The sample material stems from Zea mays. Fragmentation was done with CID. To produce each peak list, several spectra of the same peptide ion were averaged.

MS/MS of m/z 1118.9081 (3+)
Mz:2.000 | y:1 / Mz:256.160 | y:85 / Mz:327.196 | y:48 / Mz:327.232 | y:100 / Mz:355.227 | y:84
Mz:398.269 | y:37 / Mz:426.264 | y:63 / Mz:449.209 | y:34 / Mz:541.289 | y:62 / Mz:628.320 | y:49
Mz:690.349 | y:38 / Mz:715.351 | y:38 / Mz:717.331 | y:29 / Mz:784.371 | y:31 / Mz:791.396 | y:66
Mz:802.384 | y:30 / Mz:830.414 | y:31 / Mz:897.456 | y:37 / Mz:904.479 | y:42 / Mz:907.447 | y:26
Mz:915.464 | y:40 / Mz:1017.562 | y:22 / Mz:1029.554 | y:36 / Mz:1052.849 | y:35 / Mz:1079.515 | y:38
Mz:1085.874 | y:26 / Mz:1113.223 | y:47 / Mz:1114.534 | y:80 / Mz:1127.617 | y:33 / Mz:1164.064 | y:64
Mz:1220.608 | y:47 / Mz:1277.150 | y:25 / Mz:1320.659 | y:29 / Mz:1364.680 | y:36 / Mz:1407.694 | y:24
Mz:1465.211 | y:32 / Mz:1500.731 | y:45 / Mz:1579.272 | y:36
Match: VVGVADSSSLLVAEDVHSTGLDDALLTQLC[Carbamidomethyl]AAK (99%)
Modifications: carbamidomethylation on C30 | Chemical formula: C143H240N38O52S | Intensity explained: 89% | Residues the ladder does not order: A13-V16, H17-A24, Q28-L29, C30-K33
Peaks accounted for:
449.209,y4
690.349,y6
791.396,y7
904.479,y8
1017.562,y9
907.447,y17++
1114.534,y21++
1164.064,y22++
1220.608,y23++
1277.150,y24++
1320.659,y25++
1407.694,y27++
1465.211,y28++
1500.731,y29++
1052.849,y31+++
1085.874,y32+++
256.160,b3
355.227,b4
426.264,b5
541.289,b6
628.320,b7
715.351,b8
802.384,b9
915.464,b10
1127.617,b12
830.414,y16-NH3++
784.371,b9-H2O
897.456,b10-H2O
327.232,a4
398.269,a5
1113.223,precursor-NH3+++
327.196,int. VGVA